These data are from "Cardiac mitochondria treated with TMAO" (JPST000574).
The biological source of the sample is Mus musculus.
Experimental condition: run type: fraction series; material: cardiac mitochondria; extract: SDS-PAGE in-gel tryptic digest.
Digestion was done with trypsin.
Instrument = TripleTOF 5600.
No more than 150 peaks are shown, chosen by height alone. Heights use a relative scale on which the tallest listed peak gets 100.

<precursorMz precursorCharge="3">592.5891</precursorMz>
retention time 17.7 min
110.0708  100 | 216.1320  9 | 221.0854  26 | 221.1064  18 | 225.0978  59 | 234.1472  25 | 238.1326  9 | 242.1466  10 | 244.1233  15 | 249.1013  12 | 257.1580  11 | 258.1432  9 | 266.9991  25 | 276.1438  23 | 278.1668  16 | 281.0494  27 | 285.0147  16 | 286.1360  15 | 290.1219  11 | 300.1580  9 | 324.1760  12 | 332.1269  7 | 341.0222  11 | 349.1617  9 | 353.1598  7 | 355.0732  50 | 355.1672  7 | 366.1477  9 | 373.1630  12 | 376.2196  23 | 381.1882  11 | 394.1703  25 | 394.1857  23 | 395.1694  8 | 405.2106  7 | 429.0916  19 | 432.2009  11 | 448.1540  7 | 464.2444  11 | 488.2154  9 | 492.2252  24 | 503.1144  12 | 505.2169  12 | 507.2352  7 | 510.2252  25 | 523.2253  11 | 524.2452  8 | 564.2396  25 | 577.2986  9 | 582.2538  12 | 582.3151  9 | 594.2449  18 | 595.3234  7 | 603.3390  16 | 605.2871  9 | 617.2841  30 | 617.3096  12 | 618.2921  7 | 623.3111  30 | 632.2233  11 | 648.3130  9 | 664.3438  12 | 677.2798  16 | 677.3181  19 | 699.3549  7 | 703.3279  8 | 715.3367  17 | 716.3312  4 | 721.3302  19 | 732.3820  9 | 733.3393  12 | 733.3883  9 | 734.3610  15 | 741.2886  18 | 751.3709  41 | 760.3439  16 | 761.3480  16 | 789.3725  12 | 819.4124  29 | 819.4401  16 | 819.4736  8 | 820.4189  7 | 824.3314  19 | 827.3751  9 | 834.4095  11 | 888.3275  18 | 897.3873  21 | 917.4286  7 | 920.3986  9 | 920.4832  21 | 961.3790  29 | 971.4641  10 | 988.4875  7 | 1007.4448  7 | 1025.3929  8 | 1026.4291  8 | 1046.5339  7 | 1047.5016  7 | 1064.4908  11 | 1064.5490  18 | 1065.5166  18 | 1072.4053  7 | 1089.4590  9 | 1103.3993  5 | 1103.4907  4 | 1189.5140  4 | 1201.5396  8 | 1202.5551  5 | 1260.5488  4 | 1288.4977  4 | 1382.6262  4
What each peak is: [(110.0708, "imm(H)"), (216.1320, "y2-H2O"), (225.0978, "b2"), (234.1472, "y2"), (381.1882, "b4"), (394.1703, "y3"), (492.2252, "b5-H2O"), (505.2169, "y4-H2O"), (510.2252, "b5"), (523.2253, "y4"), (594.2449, "y5"), (623.3111, "b6"), (734.3610, "b7-NH3"), (741.2886, "y6"), (751.3709, "b7"), (824.3314, "y7-CH4SO"), (888.3275, "y7"), (961.3790, "y8-CH4SO"), (971.4641, "b9-CH4SO"), (1025.3929, "y8")]
Best candidate: HSVGELQHM(+15.99)M(+15.99)AEC(+57.02)SK
Conf.: 99%
Monoisotopic mass: 1774.7437 Da; Share of listed intensity explained: 31%; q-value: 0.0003; Protein match: Carnitine O-palmitoyltransferase 2, mitochondrial (Cpt2, P52825); Species: Mus musculus; Precursor neutral mass: 1774.745 Da